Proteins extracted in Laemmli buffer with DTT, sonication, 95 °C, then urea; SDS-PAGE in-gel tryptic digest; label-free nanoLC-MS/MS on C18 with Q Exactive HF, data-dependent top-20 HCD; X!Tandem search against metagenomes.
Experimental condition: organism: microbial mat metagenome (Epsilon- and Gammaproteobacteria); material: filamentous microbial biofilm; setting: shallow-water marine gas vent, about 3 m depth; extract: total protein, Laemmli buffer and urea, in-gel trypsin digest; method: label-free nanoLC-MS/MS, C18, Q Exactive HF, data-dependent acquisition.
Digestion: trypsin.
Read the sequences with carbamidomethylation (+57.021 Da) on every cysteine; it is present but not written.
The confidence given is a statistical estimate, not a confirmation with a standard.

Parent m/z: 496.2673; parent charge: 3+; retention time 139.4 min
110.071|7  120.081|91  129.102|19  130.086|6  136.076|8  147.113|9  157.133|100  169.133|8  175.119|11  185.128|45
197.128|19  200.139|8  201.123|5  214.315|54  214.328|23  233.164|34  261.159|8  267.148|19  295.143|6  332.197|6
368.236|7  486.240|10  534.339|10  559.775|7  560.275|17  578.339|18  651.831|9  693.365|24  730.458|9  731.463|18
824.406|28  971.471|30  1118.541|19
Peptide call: ALALFFMDQFRK (prob. 99%)
Mods: none; Theoretical neutral mass: 1485.7802 Da; Bond coverage: 7 of 11; Precursor neutral mass: 1485.780 Da; Order taken from the database: A1-L2, A3-L4, Q9-R11
Peaks accounted for: a2 157.133; imm. F 120.081; b2 185.128; int LF-CO 233.164; y7 971.471; y6 824.406; y5 693.365; int FF-CO 267.148; y1-H2O 129.102; y8 1118.541; y4 578.339; y7(2+) 486.240; y1 147.113; y10(2+) 651.831; int LF 261.159; y8(2+) 559.775; int ALF 332.197; y1-NH3 130.086; int FF 295.143